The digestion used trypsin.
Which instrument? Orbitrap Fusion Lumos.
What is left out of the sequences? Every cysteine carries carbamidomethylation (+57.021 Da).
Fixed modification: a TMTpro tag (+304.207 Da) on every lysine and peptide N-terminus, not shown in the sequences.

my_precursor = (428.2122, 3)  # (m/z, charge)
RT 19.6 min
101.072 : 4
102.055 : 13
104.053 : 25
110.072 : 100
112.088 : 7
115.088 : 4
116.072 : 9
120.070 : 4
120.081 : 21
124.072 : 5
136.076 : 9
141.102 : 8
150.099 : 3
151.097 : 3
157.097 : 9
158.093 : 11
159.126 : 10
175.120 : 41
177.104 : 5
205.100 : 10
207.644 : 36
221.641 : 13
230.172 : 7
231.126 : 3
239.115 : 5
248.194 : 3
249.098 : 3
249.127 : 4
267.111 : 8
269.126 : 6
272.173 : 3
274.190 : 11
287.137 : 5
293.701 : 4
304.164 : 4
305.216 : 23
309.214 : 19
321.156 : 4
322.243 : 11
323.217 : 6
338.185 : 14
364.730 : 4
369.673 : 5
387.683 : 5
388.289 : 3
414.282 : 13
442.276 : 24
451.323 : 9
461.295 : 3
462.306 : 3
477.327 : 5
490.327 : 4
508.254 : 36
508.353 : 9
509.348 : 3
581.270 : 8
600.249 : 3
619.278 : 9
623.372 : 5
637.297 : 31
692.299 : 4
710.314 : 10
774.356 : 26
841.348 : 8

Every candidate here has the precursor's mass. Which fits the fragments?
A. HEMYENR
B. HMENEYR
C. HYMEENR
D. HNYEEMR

Pick B, HMENEYR.

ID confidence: high
Identified fragments: 102.06 = immonium E, 104.05 = immonium M, 110.07 = immonium H, 112.09 = immonium R-NH3, 136.08 = immonium Y, 158.09 = y1-NH3, 175.12 = y1, 221.64 = b1++, 305.22 = tag ion, 321.16 = y2-NH3, 338.19 = y2, 414.28 = a1, 442.28 = b1, 581.27 = y4, 692.30 = y5-H2O, 710.31 = y5, 841.35 = y6